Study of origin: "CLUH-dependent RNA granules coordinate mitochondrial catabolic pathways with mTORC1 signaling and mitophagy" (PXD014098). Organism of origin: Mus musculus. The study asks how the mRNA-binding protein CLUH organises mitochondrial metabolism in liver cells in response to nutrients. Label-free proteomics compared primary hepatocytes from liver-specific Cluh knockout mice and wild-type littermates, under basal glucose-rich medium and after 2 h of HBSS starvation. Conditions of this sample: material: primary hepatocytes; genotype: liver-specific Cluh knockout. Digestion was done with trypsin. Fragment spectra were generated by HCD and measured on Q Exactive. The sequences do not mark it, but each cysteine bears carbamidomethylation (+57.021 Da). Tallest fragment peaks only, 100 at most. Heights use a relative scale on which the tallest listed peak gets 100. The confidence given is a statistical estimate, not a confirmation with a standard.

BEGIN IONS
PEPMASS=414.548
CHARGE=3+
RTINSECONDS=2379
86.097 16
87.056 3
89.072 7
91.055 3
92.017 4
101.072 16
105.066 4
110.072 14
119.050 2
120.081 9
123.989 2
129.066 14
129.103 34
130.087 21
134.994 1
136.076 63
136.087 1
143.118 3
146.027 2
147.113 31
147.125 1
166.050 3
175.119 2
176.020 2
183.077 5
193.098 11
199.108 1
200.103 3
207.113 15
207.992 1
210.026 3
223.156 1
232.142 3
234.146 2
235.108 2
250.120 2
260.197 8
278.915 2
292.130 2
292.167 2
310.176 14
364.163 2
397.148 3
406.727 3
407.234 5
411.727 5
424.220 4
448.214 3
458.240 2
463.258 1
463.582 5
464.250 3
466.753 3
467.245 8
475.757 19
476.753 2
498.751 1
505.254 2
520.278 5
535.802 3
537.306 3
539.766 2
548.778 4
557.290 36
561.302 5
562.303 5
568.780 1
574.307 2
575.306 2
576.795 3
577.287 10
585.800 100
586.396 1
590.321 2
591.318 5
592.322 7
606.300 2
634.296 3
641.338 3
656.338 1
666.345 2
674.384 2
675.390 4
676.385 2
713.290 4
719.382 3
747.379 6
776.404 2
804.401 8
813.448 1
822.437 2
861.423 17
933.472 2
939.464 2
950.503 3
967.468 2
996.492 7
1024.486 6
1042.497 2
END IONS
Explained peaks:
* 147.113 = y1
* 310.176 = y2
* 424.220 = y3
* 537.306 = y4
* 666.345 = y5
* 411.727 = y6^2
* 950.503 = y7
* 475.757 = y7^2
* 557.290 = y8^2
* 585.800 = y9^2
* 129.066 = b2
* 292.130 = b3
* 129.103 = y1-H2O
* 130.087 = y1-NH3
* 292.167 = y2-H2O
* 520.278 = y4-NH3
* 466.753 = y7-H2O^2
* 467.245 = y7-NH3^2
* 548.778 = y8-NH3^2
* 576.795 = y9-H2O^2
* 577.287 = y9-NH3^2
* 101.072 = a2
* 505.254 = GYQR internal
* 86.097 = imm. L/I
* 87.056 = imm. N
* 136.076 = imm. Y
Peptide: AGYQRELNYK
Confidence: 99%
Not ruled out: n/a
Chemical formula: C55H84N16O17; Monoisotopic mass: 1240.6200 Da; Intensity explained: 61%; Backbone bonds with an ion: 9 of 9; Observed mass: 1240.622 Da; Stretches of unproven order: none